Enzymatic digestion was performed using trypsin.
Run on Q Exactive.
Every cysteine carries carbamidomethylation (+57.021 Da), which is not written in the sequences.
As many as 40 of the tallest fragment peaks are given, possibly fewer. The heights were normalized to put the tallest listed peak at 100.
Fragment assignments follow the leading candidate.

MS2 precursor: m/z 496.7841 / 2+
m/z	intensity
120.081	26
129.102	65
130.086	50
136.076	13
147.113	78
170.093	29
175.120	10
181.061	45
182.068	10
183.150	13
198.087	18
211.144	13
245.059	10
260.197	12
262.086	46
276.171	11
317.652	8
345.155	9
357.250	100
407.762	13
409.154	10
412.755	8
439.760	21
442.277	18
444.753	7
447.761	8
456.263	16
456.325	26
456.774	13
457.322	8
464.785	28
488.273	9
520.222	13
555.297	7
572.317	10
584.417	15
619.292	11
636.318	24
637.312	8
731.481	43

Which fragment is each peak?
[(147.113, "y1"), (260.197, "y2"), (357.250, "y3"), (584.417, "y5"), (731.481, "y6"), (439.760, "y7 2+"), (262.086, "b2"), (409.154, "b3"), (636.318, "b5"), (129.102, "y1-H2O"), (130.086, "y1-NH3"), (407.762, "y7-CH4SO 2+"), (198.087, "b2-CH4SO"), (245.059, "b2-NH3"), (345.155, "b3-CH4SO"), (520.222, "b4-NH3"), (572.317, "b5-CH4SO"), (619.292, "b5-NH3"), (464.785, "prec-CH4SO 2+"), (488.273, "prec-NH3 2+"), (183.150, "int(PL-CO)"), (211.144, "int(PL)"), (276.171, "int(FK)"), (120.081, "imm. F")]

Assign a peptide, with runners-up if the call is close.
{"NM[Oxidation]FKVPLK": 0.99}

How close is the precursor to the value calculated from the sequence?
Compared with the calculated m/z (496.7835), the error amounts to +1.2 ppm.

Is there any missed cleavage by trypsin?
1 missed, following K4.

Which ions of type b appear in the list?
b2, b3 and b5.